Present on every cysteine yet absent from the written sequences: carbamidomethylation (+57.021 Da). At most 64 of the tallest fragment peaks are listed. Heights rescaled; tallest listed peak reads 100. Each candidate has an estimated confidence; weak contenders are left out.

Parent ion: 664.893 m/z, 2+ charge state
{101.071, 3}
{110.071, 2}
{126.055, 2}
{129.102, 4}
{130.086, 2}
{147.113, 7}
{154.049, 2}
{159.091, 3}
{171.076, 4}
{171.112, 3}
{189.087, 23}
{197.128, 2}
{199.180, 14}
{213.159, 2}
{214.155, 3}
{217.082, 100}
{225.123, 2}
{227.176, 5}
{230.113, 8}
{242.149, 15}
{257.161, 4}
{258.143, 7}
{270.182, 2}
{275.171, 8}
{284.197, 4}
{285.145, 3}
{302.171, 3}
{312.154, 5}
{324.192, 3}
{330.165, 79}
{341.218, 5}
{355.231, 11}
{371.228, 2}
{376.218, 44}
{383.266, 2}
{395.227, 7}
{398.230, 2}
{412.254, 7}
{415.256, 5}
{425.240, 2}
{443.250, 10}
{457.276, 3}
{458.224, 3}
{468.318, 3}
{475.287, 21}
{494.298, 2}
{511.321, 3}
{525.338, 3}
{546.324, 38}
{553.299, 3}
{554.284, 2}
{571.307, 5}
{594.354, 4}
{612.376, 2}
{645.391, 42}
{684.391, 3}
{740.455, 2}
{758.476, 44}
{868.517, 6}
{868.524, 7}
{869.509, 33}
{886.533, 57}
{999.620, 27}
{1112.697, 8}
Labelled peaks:
147.113,y1 +K
275.171,y2 +Q
376.218,y3 +T
475.287,y4 +V
546.324,y5 +A
645.391,y6 +V
758.476,y7 +L
886.533,y8 +Q
999.620,y9 +I
1112.697,y10 +L
217.082,b2 +SE
330.165,b3 +L
443.250,b4 +I
571.307,b5 +Q
684.391,b6 +L
129.102,y1-H2O
130.086,y1-NH3
257.161,y2-H2O
258.143,y2-NH3
457.276,y4-H2O
371.228,y7-NH3^2
868.524,y8-H2O
869.509,y8-NH3
612.376,y11-H2O^2
312.154,b3-H2O
425.240,b4-H2O
553.299,b5-H2O
554.284,b5-NH3
189.087,a2
302.171,a3
415.256,a4
171.112,internal-VA
199.180,internal-LI-CO
213.159,internal-LV
214.155,internal-IQ-CO
227.176,internal-LI
230.113,internal-TQ
242.149,internal-IQ
270.182,internal-VAV
284.197,internal-LVA
341.218,internal-QLV
355.231,internal-LIQ
383.266,internal-LVAV
412.254,internal-QLVA
468.318,internal-LIQL
101.071,immonium Q
Match: SELIQLVAVTQK
Confidence: almost certain, 99%
Formula: C59H105N15O19
Theoretical neutral mass: 1327.7711 Da
Matched intensity: 92%
Bonds covered: 10 of 11
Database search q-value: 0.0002
Neutral mass: 1327.771 Da

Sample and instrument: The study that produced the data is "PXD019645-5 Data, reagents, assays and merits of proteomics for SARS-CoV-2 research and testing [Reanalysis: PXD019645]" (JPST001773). Digestion enzyme: trypsin. Tandem mass spectra were obtained on Orbitrap Fusion Lumos.